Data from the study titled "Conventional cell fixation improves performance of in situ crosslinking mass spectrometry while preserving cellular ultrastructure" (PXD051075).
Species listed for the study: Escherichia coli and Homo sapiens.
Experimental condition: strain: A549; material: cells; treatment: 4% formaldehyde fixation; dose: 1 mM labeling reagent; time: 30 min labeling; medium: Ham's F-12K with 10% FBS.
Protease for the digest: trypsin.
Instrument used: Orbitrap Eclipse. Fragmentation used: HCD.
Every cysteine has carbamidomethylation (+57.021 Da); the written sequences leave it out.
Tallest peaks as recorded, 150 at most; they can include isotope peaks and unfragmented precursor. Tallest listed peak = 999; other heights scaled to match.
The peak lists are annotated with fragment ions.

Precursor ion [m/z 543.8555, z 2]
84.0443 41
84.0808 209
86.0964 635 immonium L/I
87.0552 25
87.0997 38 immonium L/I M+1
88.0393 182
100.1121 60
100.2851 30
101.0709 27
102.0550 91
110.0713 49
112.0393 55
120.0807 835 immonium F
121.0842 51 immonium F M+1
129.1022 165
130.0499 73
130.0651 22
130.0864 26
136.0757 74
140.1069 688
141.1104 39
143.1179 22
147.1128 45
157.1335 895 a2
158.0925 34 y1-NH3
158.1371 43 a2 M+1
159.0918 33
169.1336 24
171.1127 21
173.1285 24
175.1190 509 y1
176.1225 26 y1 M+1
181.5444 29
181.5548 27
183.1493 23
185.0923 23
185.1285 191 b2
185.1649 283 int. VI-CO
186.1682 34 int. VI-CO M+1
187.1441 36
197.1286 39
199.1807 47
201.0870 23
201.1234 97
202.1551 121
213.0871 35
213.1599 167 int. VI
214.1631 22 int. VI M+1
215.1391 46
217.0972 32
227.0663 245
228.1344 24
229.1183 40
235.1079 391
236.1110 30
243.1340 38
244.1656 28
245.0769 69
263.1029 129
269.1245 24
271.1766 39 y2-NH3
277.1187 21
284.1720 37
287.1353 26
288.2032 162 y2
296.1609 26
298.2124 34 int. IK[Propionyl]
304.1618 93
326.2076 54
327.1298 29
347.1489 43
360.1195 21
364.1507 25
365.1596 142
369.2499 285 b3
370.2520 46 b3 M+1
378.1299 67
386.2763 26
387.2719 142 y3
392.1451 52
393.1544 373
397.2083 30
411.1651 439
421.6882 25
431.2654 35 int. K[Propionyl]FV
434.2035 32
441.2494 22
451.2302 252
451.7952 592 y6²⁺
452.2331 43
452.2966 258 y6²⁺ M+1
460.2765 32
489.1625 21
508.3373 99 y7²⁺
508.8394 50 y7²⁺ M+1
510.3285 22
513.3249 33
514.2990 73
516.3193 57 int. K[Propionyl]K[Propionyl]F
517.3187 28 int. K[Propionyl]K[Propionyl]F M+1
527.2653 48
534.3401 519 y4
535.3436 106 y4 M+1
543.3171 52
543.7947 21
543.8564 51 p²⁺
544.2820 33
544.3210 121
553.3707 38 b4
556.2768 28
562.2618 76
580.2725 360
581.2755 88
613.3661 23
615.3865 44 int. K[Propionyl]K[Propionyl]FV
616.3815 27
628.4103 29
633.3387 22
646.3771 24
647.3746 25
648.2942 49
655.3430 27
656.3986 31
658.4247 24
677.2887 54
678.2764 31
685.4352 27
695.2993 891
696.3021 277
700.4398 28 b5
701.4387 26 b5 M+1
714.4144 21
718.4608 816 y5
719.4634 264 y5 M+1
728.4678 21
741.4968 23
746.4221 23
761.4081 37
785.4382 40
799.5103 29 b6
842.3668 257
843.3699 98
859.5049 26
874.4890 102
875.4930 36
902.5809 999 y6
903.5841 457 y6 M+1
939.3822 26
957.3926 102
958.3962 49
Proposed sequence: AIK[Propionyl]K[Propionyl]FVIR
Chance of being right: 0.90
Modifications: propionylation on K3 and propionylation on K4
Chemical formula: C53H91N13O11
Share of listed intensity explained: 50%
Order taken from the database: none